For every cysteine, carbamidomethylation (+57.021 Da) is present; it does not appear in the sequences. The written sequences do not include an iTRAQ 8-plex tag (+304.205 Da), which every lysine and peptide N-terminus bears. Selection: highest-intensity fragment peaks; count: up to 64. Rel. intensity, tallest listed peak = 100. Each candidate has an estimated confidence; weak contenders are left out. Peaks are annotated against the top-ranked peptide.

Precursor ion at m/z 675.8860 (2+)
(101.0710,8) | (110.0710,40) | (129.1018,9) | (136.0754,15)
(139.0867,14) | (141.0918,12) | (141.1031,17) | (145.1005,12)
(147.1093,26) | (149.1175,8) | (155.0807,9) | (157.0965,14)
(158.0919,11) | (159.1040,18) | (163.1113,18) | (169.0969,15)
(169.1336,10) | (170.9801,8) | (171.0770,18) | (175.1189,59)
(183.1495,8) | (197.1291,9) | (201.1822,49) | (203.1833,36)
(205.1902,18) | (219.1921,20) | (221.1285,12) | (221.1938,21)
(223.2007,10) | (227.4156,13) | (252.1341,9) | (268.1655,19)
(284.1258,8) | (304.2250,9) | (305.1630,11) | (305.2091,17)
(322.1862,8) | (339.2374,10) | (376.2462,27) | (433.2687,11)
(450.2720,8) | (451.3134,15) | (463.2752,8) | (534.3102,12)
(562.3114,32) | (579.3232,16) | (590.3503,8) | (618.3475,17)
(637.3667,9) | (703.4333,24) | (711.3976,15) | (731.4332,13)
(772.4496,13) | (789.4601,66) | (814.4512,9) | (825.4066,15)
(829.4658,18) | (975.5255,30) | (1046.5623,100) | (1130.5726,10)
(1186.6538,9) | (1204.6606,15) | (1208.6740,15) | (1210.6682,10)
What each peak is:
  175.1189 y1 +R
  322.1862 y2 +F
  579.3232 y5 +GVT
  789.4601 y7 +PL
  975.5255 y9 +GE
  376.2462 b1 +A
  433.2687 b2 +G
  562.3114 b3 +E
  772.4496 b5 +PL
  829.4658 b6 +G
  158.0919 y1-NH3
  305.1630 y2-NH3
  534.3102 a3
  268.1655 PLG internal
  284.1258 GEP internal
  305.2091 cleaved tag
Top candidate: AGEPLGVTFR (0.99)
Mods: only the fixed ones | Molecular formula: C54[13C]7H99N16[15N]O17 | Mass error: -2.6 ppm | Share of listed intensity explained: 31% | Protein: Protein associated with LIN7 2, MAGUK p55 family member (PALS2, A0A452F838) | Protein positions: 137-146

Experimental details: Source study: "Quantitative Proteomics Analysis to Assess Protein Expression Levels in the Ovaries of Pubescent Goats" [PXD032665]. The origin of the sample is Capra hircus. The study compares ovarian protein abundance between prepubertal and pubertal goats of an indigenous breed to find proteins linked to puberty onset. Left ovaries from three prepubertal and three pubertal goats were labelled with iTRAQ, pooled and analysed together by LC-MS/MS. Experimental condition: strain: Anhui white goat; material: ovary; itraq mix: prepubertal and pubertal ovaries. Protein cleavage by trypsin. Instrument: Q Exactive HF.